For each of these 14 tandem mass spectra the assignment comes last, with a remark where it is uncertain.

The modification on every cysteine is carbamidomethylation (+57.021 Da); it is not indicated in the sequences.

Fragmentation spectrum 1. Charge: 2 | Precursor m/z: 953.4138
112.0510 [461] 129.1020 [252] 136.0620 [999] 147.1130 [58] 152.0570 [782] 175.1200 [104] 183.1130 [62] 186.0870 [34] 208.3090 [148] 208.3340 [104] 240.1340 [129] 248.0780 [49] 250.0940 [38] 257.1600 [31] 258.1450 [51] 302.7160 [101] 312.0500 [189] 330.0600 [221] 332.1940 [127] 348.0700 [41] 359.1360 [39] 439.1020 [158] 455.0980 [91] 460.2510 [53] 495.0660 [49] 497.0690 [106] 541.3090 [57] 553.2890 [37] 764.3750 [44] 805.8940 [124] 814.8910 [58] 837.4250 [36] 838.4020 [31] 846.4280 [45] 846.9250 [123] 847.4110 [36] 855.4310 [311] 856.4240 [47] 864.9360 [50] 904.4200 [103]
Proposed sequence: unassigned
Observed mass: 1904.813 Da

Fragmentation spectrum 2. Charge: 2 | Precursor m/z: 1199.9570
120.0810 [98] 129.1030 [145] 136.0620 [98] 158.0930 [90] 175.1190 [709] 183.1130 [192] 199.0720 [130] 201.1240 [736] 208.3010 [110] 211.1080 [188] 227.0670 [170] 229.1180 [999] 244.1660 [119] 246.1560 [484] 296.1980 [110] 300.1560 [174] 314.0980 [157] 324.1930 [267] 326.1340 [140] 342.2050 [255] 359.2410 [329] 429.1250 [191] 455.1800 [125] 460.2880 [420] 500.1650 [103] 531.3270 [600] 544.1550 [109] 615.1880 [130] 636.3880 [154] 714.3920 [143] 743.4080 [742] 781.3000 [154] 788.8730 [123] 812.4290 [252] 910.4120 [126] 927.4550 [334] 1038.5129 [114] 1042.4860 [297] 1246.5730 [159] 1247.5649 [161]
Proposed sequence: no confident match
Observed mass: 2397.899 Da

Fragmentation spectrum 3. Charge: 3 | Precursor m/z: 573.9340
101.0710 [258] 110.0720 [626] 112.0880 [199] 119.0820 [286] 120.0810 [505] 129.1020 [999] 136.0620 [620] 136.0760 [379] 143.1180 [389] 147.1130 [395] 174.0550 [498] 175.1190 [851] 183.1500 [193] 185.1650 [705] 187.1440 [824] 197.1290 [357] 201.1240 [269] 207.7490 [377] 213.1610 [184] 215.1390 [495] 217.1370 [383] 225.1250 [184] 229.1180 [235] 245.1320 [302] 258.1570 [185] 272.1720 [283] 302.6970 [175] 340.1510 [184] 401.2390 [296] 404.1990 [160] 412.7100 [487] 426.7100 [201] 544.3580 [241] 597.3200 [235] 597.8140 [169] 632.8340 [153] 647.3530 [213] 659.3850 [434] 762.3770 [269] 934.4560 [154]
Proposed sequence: ELDAAS[+79.9663]HDLPYRPR
Estimated confidence: 85%
Modified residues: phosphorylation on S6
Backbone bonds with an ion: 3 of 13
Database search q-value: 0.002
Species: Neurospora crassa
Observed mass: 1718.780 Da
Annotated peaks:
mz,ion
175.1190,y1
110.0720,imm(H)
215.1390,a2
136.0760,imm(Y)
401.2390,y6^2
272.1720,y2
597.3200,y10-H3PO4^2
112.0880,imm(R-NH3)
340.1510,b3-H2O
225.1250,b2-H2O
632.8340,y11-H3PO4^2

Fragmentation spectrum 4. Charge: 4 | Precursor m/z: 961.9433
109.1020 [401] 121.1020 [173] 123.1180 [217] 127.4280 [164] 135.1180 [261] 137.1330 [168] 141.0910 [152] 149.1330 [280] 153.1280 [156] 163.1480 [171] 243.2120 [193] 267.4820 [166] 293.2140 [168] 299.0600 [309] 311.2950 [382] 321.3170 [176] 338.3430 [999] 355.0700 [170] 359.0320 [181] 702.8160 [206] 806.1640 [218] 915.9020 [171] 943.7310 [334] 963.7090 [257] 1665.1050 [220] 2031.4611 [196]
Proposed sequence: unassigned
Observed mass: 3843.744 Da

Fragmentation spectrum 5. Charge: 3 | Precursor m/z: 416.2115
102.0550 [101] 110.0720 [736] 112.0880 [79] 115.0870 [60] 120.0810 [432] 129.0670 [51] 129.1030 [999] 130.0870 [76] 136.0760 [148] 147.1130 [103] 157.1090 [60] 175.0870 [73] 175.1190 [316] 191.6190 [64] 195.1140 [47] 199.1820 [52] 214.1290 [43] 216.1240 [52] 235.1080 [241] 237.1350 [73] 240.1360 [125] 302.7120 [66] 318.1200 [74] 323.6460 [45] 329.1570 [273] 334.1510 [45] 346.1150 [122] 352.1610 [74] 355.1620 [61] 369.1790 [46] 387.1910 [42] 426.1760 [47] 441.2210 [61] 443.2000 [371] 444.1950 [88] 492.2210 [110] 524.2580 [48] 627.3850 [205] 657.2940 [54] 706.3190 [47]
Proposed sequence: KHGRGGQS[+79.9663]ALR
Estimated confidence: 35%
Observed mass: 1245.613 Da
Annotated peaks:
mz,ion
110.0720,imm(H)
175.1190,y1
112.0880,imm(R-NH3)
157.1090,y1-H2O

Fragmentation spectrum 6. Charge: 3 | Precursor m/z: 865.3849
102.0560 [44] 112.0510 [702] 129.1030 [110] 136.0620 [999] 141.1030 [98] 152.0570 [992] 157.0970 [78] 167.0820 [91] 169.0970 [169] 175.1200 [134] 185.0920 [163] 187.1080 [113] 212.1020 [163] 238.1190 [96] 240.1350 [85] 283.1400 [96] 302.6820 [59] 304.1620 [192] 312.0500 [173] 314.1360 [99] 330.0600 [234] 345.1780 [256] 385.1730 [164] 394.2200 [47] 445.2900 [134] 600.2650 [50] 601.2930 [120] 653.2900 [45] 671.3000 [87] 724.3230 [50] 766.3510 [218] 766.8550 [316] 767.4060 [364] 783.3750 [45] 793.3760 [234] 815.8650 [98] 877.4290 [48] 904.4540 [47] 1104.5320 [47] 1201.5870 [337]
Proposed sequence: unknown
Observed mass: 2593.133 Da

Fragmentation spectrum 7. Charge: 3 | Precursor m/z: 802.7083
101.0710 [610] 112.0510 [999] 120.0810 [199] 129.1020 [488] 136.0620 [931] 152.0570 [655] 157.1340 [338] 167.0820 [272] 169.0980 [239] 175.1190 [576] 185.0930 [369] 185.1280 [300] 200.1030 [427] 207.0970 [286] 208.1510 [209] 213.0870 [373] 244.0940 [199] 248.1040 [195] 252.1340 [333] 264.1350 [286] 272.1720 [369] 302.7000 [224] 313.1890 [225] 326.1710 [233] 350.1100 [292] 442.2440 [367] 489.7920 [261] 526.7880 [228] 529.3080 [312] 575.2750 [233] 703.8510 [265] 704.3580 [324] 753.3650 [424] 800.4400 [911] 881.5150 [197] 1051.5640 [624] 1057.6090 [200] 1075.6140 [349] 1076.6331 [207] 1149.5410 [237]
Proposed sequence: none found
Observed mass: 2405.103 Da

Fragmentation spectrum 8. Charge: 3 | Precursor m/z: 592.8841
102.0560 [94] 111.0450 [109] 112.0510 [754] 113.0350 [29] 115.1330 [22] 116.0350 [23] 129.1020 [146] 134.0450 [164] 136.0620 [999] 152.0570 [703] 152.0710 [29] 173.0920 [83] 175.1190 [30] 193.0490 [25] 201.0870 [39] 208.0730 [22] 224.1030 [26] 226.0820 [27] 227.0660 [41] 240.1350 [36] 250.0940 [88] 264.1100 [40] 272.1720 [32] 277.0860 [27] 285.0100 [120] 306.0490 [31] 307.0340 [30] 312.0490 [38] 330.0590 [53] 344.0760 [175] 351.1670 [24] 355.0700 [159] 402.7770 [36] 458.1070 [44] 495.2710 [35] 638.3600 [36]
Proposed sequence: no peptide assigned
Observed mass: 1775.630 Da

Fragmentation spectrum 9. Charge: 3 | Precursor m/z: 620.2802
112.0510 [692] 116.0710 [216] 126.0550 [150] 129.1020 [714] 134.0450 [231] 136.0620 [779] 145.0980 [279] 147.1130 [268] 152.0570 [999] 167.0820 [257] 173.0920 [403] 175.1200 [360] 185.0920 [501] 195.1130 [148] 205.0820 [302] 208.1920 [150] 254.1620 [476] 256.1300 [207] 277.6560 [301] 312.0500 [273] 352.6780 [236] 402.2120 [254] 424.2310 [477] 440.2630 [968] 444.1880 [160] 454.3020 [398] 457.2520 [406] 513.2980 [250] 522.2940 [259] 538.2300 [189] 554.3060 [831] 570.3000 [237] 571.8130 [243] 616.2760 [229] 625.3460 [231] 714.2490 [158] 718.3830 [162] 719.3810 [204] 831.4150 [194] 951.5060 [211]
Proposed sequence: unidentified
Observed mass: 1857.819 Da

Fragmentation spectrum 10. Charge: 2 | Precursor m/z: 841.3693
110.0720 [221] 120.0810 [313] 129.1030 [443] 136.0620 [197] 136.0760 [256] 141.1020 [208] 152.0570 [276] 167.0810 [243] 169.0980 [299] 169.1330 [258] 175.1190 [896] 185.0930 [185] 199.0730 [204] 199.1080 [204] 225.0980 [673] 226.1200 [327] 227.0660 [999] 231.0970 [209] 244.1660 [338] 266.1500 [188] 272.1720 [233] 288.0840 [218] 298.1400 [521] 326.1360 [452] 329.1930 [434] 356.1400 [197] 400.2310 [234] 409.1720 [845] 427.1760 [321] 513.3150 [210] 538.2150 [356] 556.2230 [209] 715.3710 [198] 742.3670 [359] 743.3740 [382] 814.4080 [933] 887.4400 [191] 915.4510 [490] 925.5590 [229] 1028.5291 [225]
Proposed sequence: [+42.0106]-S[+79.9663]DVTELTPAEEAAAR
Estimated confidence: 95%
Modified residues: acetylation on the N-terminus and phosphorylation on S1
Backbone bonds with an ion: 4 of 14
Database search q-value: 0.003
Species: Neurospora crassa
Observed mass: 1680.724 Da
Annotated peaks:
mz,ion
227.0660,b2-H3PO4
814.4080,y8
175.1190,y1
298.1400,internal PAE
915.4510,y9
326.1360,b3-H3PO4
427.1760,b4-H3PO4
1028.5291,y10
556.2230,b5-H3PO4

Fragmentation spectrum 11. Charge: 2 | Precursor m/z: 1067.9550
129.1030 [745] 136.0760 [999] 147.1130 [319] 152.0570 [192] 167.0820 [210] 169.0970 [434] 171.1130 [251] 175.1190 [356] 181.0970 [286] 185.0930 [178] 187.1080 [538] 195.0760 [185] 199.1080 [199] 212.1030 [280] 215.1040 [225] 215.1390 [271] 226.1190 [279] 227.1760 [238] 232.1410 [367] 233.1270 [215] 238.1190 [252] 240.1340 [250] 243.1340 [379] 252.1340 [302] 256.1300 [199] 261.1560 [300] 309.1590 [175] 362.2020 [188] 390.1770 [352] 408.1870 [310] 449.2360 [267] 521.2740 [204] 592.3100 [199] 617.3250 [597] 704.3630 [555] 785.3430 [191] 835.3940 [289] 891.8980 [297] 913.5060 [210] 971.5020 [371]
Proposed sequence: unidentified
Observed mass: 2133.895 Da

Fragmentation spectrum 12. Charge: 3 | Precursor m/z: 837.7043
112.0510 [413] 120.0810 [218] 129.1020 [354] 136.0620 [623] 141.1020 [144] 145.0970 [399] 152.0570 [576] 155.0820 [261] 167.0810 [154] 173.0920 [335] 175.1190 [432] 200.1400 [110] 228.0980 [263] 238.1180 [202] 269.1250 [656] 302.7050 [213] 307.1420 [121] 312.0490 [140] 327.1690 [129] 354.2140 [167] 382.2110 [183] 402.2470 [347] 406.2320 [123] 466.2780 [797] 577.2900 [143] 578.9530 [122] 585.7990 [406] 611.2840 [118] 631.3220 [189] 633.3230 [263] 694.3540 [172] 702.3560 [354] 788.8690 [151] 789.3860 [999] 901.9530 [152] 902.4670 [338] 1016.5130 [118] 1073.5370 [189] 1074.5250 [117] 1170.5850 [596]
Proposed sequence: not identified
Observed mass: 2510.091 Da

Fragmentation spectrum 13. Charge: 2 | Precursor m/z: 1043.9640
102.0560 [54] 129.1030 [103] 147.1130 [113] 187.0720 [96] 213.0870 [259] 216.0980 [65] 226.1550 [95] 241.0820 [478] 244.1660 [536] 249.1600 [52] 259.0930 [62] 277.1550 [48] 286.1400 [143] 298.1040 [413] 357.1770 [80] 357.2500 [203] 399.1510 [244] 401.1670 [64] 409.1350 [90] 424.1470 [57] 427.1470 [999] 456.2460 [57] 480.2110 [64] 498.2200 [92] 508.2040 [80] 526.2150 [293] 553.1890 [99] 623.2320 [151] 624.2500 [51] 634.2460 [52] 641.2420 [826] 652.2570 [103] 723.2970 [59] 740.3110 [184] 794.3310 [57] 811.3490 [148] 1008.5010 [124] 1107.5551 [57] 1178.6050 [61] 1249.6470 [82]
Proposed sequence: none found
Observed mass: 2085.913 Da

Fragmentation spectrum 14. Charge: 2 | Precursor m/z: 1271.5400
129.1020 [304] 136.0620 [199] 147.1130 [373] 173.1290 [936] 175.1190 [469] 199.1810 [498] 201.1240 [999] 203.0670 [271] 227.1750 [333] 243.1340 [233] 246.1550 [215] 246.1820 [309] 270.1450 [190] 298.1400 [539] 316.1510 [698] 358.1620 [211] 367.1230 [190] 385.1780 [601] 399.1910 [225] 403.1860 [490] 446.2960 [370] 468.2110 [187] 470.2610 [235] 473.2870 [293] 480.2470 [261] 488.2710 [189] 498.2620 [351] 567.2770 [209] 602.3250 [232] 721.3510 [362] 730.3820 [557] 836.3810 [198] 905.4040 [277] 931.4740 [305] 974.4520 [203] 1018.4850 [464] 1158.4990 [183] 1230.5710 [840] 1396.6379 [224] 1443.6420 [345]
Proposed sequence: unknown
Observed mass: 2541.065 Da

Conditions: Source species: Neurospora crassa. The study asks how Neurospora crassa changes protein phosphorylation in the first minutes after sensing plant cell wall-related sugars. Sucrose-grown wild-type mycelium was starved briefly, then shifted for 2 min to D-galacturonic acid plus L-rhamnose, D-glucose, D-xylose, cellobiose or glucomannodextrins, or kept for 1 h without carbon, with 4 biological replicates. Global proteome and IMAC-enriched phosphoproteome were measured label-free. The enzyme used for digestion was trypsin. Acquisition instrument: Q Exactive.